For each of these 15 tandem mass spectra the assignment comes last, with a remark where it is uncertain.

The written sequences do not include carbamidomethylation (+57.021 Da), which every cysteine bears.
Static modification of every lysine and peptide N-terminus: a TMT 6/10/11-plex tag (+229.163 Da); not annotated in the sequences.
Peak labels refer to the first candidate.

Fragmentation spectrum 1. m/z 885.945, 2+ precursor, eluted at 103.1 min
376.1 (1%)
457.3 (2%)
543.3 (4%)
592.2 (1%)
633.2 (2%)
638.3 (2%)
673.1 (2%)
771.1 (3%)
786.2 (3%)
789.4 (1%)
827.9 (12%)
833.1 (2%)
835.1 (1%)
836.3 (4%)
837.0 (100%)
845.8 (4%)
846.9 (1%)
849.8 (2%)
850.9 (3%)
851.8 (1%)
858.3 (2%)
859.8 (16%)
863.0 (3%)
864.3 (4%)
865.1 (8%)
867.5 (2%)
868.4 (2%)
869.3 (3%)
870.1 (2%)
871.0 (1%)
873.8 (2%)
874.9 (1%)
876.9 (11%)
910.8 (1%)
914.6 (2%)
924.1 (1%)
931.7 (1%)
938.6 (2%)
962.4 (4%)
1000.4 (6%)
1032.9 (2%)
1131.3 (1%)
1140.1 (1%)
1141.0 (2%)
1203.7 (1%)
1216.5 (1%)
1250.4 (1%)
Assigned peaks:
543.3	y5
1000.4	y10
771.1	b5
869.3	y9-H2O
457.3	b3-H3PO4
638.3	b4-H2O
673.1	b5-H3PO4
786.2	b6-H3PO4
837.0	prec-H3PO4²⁺
876.9	prec-H2O²⁺
First choice: SAS(ph)TDLGTADVVLGR
Chance of being right: 0.50
Runners-up: S(ph)ASTDLGTADVVLGR (confidence 0.35); none of these (confidence 0.15)
The fragments leave the site open.

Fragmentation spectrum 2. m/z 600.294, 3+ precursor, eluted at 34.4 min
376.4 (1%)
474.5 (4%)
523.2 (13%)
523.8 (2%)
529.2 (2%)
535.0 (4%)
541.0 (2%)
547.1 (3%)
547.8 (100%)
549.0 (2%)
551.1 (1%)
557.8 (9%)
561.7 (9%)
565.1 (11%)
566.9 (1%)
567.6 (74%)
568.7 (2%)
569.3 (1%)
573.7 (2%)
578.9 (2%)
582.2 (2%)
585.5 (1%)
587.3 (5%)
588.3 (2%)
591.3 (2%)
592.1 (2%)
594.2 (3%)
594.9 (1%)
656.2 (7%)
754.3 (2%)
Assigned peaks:
523.2	b7²⁺ or y7²⁺
557.8	b8-H3PO4²⁺ or y8-H3PO4²⁺
567.6	prec-H3PO4³⁺
First choice: RNSS(ph)PPPS(ph)PNK
Chance of being right: 0.70
Runners-up: RNS(ph)SPPPS(ph)PNK (confidence 0.30)
The fragments leave the site open.

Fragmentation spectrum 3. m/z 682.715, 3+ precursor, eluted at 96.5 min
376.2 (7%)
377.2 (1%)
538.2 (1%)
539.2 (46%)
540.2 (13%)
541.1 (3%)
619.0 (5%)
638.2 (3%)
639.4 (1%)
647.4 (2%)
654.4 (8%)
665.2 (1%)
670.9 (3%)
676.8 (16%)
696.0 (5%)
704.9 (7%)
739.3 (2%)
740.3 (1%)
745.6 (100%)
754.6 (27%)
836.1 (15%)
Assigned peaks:
376.2	y1 +K
539.2	y2 +Y
638.2	y3 +V
739.3	y4 +T
619.0	b9²⁺
654.4	b10²⁺ +A
704.9	b11²⁺ +T
754.6	b12²⁺ +V
836.1	b13²⁺ +Y
696.0	b11-H2O²⁺
745.6	b12-H2O²⁺
676.8	prec-H2O³⁺
377.2	y1 13C
540.2	y2 13C
639.4	y3 13C
740.3	y4 13C
First choice: LDFLGEGQFATVYK
Chance of being right: 0.90

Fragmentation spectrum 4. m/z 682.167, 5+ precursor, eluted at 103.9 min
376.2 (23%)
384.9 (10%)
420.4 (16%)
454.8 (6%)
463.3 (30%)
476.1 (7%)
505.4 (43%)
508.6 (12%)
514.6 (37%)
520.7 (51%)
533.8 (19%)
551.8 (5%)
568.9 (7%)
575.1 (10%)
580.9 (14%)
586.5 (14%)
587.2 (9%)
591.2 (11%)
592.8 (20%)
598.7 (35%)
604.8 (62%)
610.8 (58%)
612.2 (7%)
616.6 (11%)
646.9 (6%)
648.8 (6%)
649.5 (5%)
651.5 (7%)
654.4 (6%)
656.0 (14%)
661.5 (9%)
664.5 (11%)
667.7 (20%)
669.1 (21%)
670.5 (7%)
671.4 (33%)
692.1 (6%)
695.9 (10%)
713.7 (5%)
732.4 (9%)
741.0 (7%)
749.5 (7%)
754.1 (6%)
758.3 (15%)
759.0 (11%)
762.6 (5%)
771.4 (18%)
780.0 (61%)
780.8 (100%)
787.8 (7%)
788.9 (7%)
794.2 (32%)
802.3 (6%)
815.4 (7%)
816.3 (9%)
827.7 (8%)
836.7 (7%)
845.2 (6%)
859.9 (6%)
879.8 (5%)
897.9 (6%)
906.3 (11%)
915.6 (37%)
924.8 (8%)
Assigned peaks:
376.2	y1 +K
463.3	y2 +S
591.2	y3 +Q
915.6	b19-H2O²⁺
First choice: VLAALAASTGSSSVASSSAPPAASSGQATTQSK
Chance of being right: 0.90

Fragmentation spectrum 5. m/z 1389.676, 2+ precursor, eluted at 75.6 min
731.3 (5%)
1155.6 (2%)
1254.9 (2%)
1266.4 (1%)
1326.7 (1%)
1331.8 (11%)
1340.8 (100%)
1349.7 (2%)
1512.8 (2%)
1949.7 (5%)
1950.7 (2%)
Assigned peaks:
731.3	y4
1266.4	y8
1155.6	b10
1512.8	b13 +VEE
1949.7	b17-H3PO4
1340.8	prec-H3PO4²⁺
1950.7	b17-H3PO4 13C
First choice: SVSPGVTQAVVEEHCAS(ph)PEEK
Chance of being right: 0.60
Runners-up: none of these (confidence 0.40)

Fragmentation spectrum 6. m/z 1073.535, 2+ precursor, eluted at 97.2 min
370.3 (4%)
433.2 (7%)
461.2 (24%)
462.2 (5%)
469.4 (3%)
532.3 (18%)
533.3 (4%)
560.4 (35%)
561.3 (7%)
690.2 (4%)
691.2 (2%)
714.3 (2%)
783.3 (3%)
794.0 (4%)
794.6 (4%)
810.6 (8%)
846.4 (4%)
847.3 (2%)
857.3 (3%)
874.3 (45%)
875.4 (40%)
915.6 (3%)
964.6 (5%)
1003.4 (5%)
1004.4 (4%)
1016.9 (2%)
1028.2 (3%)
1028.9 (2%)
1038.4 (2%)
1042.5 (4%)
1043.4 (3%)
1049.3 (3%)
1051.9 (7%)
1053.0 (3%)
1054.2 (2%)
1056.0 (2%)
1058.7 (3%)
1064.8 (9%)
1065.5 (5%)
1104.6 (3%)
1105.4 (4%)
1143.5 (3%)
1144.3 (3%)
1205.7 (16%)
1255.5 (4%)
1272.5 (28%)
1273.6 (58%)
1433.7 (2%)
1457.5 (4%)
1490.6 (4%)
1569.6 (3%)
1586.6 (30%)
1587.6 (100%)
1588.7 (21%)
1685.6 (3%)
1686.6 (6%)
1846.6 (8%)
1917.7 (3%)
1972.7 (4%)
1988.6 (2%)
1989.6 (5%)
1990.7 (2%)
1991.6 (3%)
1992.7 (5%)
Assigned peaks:
690.2	y6
1003.4	y9 +EPS
1104.6	y10 +T
1586.6	y15
794.0	y15²⁺
1685.6	y16 +V
461.2	b2 +AC
560.4	b3 +V
714.3	b5 +PG
1042.5	b8 +CPA
1143.5	b9 +T
1569.6	y15-NH3
433.2	a2
532.3	a3
846.4	a6
874.3	b6 or y8
1272.5	y12 or b10
462.2	b2 13C
561.3	b3 13C
691.2	y6 13C
1004.4	y9 13C
1043.4	b8 13C
First choice: ACVPGCPATEPSPASFLR
Chance of being right: 0.90

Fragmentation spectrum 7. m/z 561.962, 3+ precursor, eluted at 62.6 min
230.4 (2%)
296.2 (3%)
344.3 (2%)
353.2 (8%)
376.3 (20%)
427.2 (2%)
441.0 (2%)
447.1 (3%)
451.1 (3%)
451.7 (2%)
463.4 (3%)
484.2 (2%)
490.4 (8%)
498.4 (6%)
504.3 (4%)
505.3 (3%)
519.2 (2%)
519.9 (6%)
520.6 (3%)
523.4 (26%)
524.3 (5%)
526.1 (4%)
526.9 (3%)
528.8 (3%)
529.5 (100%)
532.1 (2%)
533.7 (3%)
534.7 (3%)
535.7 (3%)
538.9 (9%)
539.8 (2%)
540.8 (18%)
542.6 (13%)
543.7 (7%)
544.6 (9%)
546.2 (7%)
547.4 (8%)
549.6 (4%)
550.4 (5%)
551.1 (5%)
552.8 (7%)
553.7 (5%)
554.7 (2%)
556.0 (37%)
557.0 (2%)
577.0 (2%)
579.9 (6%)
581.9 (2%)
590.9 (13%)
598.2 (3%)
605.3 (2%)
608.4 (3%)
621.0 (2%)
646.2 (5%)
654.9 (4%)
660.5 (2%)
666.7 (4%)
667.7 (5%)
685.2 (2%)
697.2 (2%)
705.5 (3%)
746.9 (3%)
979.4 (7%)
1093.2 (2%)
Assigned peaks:
376.3	y1 +K
504.3	y2 +Q
705.5	y4 +NS
353.2	y4²⁺
979.4	b7
490.4	b7²⁺
590.9	b9²⁺ +NS
542.6	y8-H3PO4²⁺
685.2	b5-H3PO4
529.5	prec-H3PO4³⁺
556.0	prec-H2O³⁺
First choice: EGSLS(ph)PVNSQK
Chance of being right: 0.95

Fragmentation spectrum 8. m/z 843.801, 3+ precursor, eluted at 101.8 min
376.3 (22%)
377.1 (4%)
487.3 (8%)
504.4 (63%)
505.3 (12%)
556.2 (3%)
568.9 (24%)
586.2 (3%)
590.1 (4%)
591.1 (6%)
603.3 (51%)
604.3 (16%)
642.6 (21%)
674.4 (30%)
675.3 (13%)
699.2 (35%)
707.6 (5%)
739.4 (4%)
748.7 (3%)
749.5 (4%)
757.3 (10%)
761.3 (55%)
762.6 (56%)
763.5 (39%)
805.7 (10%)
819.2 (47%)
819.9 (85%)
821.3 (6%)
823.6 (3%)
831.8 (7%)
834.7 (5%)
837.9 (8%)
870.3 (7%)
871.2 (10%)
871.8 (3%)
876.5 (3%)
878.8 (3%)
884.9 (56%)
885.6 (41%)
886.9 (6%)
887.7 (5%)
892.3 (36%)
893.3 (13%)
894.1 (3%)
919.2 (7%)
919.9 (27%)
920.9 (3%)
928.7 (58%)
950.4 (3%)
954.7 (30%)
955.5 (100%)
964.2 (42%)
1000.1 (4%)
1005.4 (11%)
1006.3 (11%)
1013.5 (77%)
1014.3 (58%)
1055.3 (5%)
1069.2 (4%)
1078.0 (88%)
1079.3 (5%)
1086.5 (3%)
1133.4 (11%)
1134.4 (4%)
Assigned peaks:
376.3	y1 +K
603.3	y3 +VQ
674.4	y4 +A
761.3	y5 +S
892.3	y6 +M
1005.4	y7 +L
1133.4	y8 +Q
757.3	b5
870.3	b6 +L
568.9	b8²⁺ +HE
642.6	b9²⁺ +F
699.2	b10²⁺ +L
819.9	b12²⁺ +QL
884.9	b13²⁺ +M
928.7	b14²⁺ +S
964.2	b15²⁺ +A
1013.5	b16²⁺ +V
1078.0	b17²⁺ +Q
487.3	y2-NH3
504.4	y2 or b7²⁺
919.9	b14-NH3²⁺ or b14-H2O²⁺
377.1	y1 13C
604.3	y3 13C
675.3	y4 13C
893.3	y6 13C
1134.4	y8 13C
First choice: NGQVELHEFLQLMSAVQK
Chance of being right: 0.99

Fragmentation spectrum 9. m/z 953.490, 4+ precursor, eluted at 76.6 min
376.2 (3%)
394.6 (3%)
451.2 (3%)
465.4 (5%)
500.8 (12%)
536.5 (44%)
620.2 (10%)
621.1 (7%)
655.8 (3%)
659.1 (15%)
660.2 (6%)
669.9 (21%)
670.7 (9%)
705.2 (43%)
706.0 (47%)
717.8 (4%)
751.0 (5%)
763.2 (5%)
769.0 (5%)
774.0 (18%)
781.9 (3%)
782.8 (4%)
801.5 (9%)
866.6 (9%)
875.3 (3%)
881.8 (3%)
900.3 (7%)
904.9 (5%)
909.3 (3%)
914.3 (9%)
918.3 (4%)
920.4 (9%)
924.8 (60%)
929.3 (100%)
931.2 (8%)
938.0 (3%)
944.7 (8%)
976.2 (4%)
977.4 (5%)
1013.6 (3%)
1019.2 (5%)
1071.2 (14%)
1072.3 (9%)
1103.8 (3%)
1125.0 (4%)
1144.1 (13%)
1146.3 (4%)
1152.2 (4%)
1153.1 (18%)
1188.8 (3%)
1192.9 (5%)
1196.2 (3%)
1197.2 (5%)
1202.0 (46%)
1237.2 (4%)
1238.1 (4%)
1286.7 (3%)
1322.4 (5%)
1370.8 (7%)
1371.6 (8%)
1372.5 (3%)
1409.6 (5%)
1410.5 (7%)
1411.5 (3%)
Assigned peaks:
376.2	y1 +K
659.1	y4 +PGE
1196.2	y9
1153.1	y20²⁺
1202.0	y21²⁺ +P
801.5	y21³⁺
914.3	y25³⁺
500.8	b6²⁺
1071.2	b7 +A
536.5	b7²⁺
620.2	b9²⁺ +PA
669.9	b10²⁺ +V
1409.6	b11 +A
705.2	b11²⁺
909.3	y6-H2O
1103.8	y20-H3PO4²⁺
1144.1	y20-H2O²⁺
660.2	y4 13C
1072.3	b7 13C
First choice: KAEAAAAPAVAPGPAQPGHVS(ph)PTPATTS(ph)PGEK
Chance of being right: 0.60
Runners-up: KAEAAAAPAVAPGPAQPGHVSPT(ph)PATTS(ph)PGEK (confidence 0.15); KAEAAAAPAVAPGPAQPGHVS(ph)PTPATT(ph)SPGEK (confidence 0.05); none of these (confidence 0.20)
The fragments leave the site open.

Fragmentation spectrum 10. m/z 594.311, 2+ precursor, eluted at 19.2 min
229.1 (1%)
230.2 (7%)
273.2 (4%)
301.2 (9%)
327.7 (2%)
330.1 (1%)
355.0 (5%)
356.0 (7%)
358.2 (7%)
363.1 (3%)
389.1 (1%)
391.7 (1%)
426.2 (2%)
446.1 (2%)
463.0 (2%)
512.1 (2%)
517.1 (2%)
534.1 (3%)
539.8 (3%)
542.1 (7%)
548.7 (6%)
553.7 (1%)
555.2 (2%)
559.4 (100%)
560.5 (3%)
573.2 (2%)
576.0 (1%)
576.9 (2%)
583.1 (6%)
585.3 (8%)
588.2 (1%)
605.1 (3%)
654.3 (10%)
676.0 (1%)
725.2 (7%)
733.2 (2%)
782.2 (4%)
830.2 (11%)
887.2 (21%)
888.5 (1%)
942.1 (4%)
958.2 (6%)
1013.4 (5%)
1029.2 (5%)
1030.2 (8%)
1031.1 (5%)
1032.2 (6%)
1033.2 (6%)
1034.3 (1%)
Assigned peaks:
534.1	y5
605.1	y6 +A
830.2	y9 +PGA
887.2	y10 +G
301.2	b1 +A
358.2	b2 +G
512.1	b4 +PG
583.1	b5 +A
654.3	b6 +A
725.2	b7 +A
782.2	b8 +G
1013.4	b10 +CA
446.1	y4-NH3
273.2	a1
585.3	prec-H2O²⁺
First choice: AGPGAAAGCAR
Chance of being right: 0.99

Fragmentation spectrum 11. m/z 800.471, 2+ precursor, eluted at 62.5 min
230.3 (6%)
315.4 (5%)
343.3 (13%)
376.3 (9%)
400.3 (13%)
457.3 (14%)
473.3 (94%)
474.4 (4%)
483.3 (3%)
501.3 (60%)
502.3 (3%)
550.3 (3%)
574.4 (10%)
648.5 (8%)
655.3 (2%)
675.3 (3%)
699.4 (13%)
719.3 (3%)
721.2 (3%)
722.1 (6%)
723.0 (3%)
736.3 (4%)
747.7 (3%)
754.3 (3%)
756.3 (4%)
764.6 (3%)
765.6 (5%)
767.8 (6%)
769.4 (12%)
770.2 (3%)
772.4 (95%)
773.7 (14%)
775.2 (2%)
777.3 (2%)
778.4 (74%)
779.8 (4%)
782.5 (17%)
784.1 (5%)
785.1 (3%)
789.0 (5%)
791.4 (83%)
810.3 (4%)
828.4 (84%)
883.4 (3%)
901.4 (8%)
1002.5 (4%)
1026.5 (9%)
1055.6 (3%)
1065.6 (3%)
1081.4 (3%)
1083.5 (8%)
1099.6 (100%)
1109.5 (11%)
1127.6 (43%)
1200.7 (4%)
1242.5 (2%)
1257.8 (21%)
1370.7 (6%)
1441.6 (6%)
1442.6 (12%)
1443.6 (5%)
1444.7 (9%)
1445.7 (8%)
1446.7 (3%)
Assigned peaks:
376.3	y1 +K
574.4	y3 +TP
675.3	y4 +T
772.4	y5 +P
901.4	y6 +E
1002.5	y7 +T
1099.6	y8 +P
550.3	y8²⁺
1200.7	y9 +T
1257.8	y10 +G
343.3	b1 +L
400.3	b2 +G
501.3	b3 +T
699.4	b5 +PT
828.4	b6 +E
1026.5	b8 +PT
1127.6	b9 +T
483.3	b3-H2O
1109.5	b9-H2O
315.4	a1
473.3	y2 or a3
791.4	prec-H2O²⁺
502.3	b3 13C
First choice: LGTPTEPTTPK
Chance of being right: 0.99

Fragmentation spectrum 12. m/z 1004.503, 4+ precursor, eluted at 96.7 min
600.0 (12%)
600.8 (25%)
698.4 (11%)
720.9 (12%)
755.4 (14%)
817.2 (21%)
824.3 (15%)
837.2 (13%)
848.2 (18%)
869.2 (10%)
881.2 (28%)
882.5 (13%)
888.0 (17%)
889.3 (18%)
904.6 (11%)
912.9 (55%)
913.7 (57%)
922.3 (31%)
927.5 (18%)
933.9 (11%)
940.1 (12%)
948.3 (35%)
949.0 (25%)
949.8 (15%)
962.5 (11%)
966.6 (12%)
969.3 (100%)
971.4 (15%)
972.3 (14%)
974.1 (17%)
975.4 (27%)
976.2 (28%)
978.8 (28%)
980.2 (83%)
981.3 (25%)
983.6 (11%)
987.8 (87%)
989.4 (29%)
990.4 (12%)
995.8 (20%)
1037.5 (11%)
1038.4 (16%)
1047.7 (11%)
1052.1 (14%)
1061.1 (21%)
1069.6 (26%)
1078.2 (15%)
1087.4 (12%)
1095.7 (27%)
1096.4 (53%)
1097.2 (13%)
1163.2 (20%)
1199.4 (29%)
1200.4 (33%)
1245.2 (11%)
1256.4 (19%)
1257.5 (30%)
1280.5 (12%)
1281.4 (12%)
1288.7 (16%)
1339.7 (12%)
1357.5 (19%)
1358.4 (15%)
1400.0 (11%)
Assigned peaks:
817.2	y7
989.4	y9 +TA
1199.4	y11 +PI
1256.4	y12 +G
1357.5	y13 +T
912.9	y18²⁺
948.3	y19²⁺ +A
1163.2	y23²⁺
824.3	b6
1096.4	b19²⁺
1280.5	b24-H3PO4²⁺ or b23²⁺
980.2	prec-H3PO4⁴⁺
990.4	y9 13C
1358.4	y13 13C
First choice: TTAGTYSS(ph)PPPASYSTLQAPALSVTGPITANSEQIAR
Chance of being right: 0.30
Runners-up: TTAGTY(ph)SSPPPASYSTLQAPALSVTGPITANSEQIAR (confidence 0.20); TTAGTYS(ph)SPPPASYSTLQAPALSVTGPITANSEQIAR (confidence 0.10); TTAGT(ph)YSSPPPASYSTLQAPALSVTGPITANSEQIAR (confidence 0.05); none of these (confidence 0.35)
The fragments leave the site open.

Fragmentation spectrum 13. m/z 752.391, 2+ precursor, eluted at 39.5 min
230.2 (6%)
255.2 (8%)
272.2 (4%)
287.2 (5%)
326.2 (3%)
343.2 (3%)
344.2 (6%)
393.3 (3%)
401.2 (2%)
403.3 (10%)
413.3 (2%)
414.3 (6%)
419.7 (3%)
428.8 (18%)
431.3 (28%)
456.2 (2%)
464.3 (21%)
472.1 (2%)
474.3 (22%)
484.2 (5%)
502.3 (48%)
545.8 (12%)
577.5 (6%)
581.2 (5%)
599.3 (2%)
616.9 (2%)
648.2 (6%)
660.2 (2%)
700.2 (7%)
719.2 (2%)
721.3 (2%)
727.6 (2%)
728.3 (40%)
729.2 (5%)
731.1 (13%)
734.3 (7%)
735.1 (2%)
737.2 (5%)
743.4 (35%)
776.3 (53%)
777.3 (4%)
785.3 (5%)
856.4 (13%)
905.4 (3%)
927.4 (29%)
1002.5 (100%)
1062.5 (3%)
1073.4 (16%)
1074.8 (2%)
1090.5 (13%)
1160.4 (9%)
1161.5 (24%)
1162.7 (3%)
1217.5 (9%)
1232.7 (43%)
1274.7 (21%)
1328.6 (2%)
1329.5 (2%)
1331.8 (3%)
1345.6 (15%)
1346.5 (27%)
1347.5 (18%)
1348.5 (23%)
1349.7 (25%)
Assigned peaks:
272.2	y2 +PR
343.2	y3 +A
414.3	y4 +A
648.2	y6 +AY
776.3	y8 +GA
905.4	y9 +E
1002.5	y10 +P
1073.4	y11 +A
1160.4	y12 +S
1217.5	y13 +G
287.2	b1 +G
344.2	b2 +G
431.3	b3 +S
502.3	b4 +A
599.3	b5 +P
728.3	b6 +E
785.3	b7 +G
856.4	b8 +A
927.4	b9 +A
1090.5	b10 +Y
1161.5	b11 +A
1232.7	b12 +A
1329.5	b13 +P
255.2	y2-NH3
484.2	b4-H2O
581.2	b5-H2O
403.3	a3
474.3	a4
1062.5	a10
743.4	prec-H2O²⁺
729.2	b6 13C
777.3	y8 13C
1162.7	b11 13C
First choice: GGSAPEGAAYAAPR
Chance of being right: 0.99

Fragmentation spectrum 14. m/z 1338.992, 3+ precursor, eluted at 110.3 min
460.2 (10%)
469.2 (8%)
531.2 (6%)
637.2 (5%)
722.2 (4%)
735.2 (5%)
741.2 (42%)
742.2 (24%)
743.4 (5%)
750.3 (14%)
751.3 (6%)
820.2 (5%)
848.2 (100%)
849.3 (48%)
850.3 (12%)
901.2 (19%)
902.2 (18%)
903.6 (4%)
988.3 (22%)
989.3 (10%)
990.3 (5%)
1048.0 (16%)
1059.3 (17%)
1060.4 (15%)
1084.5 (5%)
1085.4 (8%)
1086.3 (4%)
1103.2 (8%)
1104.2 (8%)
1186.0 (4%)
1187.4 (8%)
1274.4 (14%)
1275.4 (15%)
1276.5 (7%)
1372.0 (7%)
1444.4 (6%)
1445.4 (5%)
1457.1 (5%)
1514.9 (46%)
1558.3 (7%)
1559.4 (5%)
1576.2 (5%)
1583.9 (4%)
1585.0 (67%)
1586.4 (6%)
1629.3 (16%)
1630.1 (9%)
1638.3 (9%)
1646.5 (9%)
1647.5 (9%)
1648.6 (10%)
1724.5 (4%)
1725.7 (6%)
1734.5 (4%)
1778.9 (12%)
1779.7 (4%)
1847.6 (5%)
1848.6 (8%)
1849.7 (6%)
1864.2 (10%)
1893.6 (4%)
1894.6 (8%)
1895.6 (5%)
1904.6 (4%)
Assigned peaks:
460.2	y4
531.2	y5 +A
741.2	y7 +PL
901.2	y8 +C
988.3	y9 +S
1059.3	y10 +A
1187.4	y11 +Q
1274.4	y12 +S
1444.4	y14 +GL
1646.5	y16 +SD
1084.5	y21²⁺
1583.9	y30²⁺
1724.5	y33²⁺ +PAI
735.2	b5
848.2	b6 +I
1103.2	b9 +PSA
1734.5	b14
1847.6	b15 +I
469.2	b3-H3PO4
637.2	b5-H3PO4
750.3	b6-H3PO4
1085.4	b9-H2O
820.2	a6
742.2	y7 13C
751.3	b6-H3PO4 13C
849.3	b6 13C
989.3	y9 13C
1086.3	b9-H2O 13C
1445.4	y14 13C
1647.5	y16 13C
First choice: AVS(ph)PAIPSAPLYEEITYSGISDGLSQASCPLAGLDR
Chance of being right: 0.90

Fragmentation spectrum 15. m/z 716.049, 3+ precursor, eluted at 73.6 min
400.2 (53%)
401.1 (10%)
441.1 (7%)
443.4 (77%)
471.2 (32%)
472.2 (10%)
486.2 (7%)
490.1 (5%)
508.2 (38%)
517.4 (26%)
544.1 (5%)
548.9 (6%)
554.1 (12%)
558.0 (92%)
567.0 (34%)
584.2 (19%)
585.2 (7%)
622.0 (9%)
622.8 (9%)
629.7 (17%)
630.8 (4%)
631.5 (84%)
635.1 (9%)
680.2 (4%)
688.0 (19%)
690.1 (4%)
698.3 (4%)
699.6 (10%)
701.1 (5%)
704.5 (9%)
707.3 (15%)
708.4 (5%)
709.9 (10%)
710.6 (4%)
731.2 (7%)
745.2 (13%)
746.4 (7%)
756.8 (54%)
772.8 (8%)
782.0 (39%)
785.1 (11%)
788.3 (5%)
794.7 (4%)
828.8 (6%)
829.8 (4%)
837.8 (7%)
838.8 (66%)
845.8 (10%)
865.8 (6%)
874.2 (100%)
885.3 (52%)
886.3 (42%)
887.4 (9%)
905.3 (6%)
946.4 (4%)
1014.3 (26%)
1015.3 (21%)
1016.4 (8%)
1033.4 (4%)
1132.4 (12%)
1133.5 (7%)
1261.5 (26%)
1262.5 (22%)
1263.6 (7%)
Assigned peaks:
400.2	y4
471.2	y5 +A
584.2	y6 +L
731.2	y7 +F
788.3	y8 +G
885.3	y9 +P
443.4	y9²⁺
1014.3	y10 +E
508.2	y10²⁺
745.2	b5
946.4	b7 +SN
1033.4	b8 +S
517.4	b8²⁺
1132.4	b9 +V
567.0	b9²⁺
1261.5	b10 +E
631.5	b10²⁺
782.0	b13²⁺ +PGF
838.8	b14²⁺ +L
874.2	b15²⁺ +A
558.0	b9-H2O²⁺
772.8	b13-H2O²⁺
401.1	y4 13C
472.2	y5 13C
585.2	y6 13C
1015.3	y10 13C
1133.5	b9 13C
1262.5	b10 13C
First choice: TSLDVSNSVEPGFLAPGAR
Chance of being right: 0.99

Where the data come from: The origin of the sample is Mus musculus. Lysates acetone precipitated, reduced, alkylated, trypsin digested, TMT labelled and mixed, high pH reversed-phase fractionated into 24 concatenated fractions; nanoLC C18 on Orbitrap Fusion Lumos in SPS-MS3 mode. Protein digestion was performed with trypsin. The data were collected using CID fragmentation. MS2 resolution: low (0.5 m/z tolerance).